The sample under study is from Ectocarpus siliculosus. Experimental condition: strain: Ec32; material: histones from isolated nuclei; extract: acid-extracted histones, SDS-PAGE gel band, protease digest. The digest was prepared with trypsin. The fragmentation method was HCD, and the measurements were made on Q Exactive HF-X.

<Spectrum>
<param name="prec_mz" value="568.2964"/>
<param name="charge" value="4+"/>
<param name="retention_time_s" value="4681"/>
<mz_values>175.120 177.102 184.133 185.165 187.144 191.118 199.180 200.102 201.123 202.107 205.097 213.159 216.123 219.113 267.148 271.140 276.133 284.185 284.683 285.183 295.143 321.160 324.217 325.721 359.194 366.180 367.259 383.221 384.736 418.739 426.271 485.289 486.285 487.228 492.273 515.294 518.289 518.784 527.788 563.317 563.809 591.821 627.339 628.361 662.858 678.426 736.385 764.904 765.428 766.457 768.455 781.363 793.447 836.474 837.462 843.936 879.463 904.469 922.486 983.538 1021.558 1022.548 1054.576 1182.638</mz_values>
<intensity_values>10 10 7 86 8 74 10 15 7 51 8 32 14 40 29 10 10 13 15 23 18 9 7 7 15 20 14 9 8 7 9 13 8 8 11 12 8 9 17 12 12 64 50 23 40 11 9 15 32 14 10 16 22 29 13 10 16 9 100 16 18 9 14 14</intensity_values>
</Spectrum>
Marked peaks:
359.194	y3 +PDK
515.294	y4 +R
765.428	y6 +HL
383.221	y6(2+)
836.474	y7 +A
418.739	y7(2+)
983.538	y8 +F
492.273	y8(2+)
1054.576	y9 +A
527.788	y9(2+)
563.317	y10(2+) +A
1182.638	y11 +G
591.821	y11(2+)
627.339	y12(2+) +A
662.858	y13(2+) +A
736.385	y14(2+) +F
764.904	y15(2+) +G
843.936	y17(2+) +GT
879.463	y18(2+) +A
219.113	b2 +AF
366.180	b3 +F
518.784	y9-18(2+)
781.363	b8-18
191.118	a2
177.102	int GF-28
200.102	int AAG
205.097	int GF
267.148	int FF-28
271.140	int AAGA
276.133	int FAG
295.143	int FF
Plausible peptides: {"AFFFAGTGFAAGAAFAHLRPDK": "90%"}
PTMs: none
Elemental formula: C109H152N28O26
Monoisotopic mass: 2269.1433 Da
Precursor error: +5.8 ppm
Explained intensity: 52%
Backbone bonds with an ion: 16 of 21
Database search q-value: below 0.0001
Organism: Ectocarpus siliculosus
Measured neutral mass: 2269.156 Da
Order not fixed by the main ion series: A1-F2, G6-T7, H17-L18, P20-K22